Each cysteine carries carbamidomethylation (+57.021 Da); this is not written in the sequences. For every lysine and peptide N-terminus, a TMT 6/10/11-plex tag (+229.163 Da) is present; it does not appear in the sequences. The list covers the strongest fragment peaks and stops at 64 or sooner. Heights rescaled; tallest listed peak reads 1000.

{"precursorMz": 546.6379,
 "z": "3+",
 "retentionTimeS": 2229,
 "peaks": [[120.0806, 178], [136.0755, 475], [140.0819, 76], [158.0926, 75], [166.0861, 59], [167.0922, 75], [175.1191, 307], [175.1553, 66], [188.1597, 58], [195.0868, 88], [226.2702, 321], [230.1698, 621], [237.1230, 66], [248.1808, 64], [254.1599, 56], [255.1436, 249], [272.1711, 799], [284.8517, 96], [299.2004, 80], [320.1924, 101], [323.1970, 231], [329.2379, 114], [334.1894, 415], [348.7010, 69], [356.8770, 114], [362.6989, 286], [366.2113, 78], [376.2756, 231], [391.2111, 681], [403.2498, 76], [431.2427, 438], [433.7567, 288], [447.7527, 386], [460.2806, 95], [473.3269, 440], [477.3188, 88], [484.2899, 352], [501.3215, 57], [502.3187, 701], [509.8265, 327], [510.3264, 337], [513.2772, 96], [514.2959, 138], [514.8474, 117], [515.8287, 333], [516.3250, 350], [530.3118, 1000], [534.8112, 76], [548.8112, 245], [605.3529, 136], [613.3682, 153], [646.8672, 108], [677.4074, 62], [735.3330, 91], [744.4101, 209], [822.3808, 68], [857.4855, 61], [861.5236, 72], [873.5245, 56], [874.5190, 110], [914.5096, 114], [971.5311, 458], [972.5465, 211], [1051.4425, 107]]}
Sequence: GSGVHGGLMVLEPR [almost certain, 99%]
Mods: only the fixed ones | Molecular formula: C68[13C]4H121N20[15N]O20S | Precursor mass error: -0.2 ppm | Bonds covered: 10 of 13 | Organism: Homo sapiens | Stretches of unproven order: G1-G3, L11-E12
Labelled peaks: 175.12 = y1; 272.17 = y2; 514.30 = y4; 613.37 = y5; 744.41 = y6; 857.49 = y7; 914.51 = y8; 971.53 = y9; 431.24 = b3; 530.31 = b4; 334.19 = b5^2+; 362.70 = b6^2+; 391.21 = b7^2+; 447.75 = b8^2+; 513.28 = b9^2+; 158.09 = y1-NH3; 254.16 = y2-H2O; 255.14 = y2-NH3; 403.25 = a3; 502.32 = a4; 167.09 = HG-CO internal; 195.09 = HG internal; 230.17 = tag ion

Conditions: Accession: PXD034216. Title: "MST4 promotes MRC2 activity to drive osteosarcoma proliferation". Material from Homo sapiens was analysed. Sample conditions: strain: SaOS-2; material: osteosarcoma cells; tmt mix: MST4 overexpression and empty vector control, three replicates each. Digestion protease: trypsin. These are HCD spectra acquired on Orbitrap Fusion.